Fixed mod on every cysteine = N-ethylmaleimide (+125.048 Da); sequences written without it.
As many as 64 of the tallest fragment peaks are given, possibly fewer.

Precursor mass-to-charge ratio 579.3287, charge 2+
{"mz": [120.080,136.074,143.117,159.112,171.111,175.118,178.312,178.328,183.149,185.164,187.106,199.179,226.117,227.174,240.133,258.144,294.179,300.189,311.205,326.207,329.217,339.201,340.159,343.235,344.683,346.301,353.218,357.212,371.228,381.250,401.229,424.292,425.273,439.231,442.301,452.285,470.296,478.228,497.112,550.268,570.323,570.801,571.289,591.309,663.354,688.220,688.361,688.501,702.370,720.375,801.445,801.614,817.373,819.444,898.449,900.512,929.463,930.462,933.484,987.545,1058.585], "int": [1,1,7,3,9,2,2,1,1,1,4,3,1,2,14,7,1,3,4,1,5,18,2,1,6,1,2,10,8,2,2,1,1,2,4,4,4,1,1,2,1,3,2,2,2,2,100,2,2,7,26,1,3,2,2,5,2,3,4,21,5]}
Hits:
- VASVIPLSSER [99%]
PTMs: none
Error: -2.0 ppm
Backbone bonds with an ion: 8 of 10
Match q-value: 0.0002
Fragment ions: 143.117: a2 | 159.112: internal-SV-CO | 171.111: b2 | 175.118: y1 | 187.106: internal-SV | 240.133: b3-H2O | 258.144: b3 | 300.189: internal-SVI | 329.217: a4 | 339.201: b4-H2O | 344.683: y6^2 | 357.212: b4 | 371.228: internal-ASVI | 401.229: y7^2 | 442.301: a5 | 452.285: b5-H2O | 470.296: b5 | 478.228: y4 | 570.323: prec-H2O^2 | 591.309: y5 | 688.361: y6 | 801.445: y7 | 900.512: y8 | 987.545: y9 | 1058.585: y10

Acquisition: The study covers Yarrowia lipolytica and Rhodotorula toruloides. Proteins were digested with trypsin. Fragmentation: HCD.